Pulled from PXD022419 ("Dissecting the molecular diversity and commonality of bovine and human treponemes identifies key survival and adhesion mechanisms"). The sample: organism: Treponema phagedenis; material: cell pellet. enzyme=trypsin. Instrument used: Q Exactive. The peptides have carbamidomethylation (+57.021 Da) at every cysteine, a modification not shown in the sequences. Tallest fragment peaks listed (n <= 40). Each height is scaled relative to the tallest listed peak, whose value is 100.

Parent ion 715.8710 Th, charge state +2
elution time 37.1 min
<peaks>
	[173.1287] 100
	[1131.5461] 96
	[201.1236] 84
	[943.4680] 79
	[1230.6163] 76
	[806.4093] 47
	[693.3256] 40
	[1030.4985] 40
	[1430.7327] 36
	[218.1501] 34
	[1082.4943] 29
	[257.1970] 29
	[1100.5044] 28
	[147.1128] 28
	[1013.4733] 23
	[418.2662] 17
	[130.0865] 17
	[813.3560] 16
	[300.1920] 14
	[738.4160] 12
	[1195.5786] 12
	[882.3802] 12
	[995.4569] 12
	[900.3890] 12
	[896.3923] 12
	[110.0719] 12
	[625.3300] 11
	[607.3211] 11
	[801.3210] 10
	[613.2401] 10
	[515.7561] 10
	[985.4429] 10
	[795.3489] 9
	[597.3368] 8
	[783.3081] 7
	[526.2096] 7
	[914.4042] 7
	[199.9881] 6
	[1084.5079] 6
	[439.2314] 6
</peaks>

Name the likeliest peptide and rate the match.
SIVTSHLCDSIAK (prob. 0.99)

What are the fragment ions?
y1 at 147.1128, y2 at 218.1501, y4 at 418.2662, y6 at 693.3256, y7 at 806.4093, y8 at 943.4680, y9 at 1030.4985, y9 2+ at 515.7561, y10 at 1131.5461, y11 at 1230.6163, b2 at 201.1236, b3 at 300.1920, b6 at 625.3300, b7 at 738.4160, b9 at 1013.4733, b10 at 1100.5044, y1-NH3 at 130.0865, b6-H2O at 607.3211, b9-H2O at 995.4569, b10-H2O at 1082.4943, b11-H2O at 1195.5786, a2 at 173.1287, a6 at 597.3368, p at 1430.7327, internal TSHL at 439.2314, internal HLCD at 526.2096, imm H at 110.0719

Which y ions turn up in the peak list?
y1, y2, y4, y6, y7, y8, y9, y10 and y11.

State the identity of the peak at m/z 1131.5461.
m/z 1131.5461 is y10: the last 10 residues (TSHLCDSIAK), charge 1+.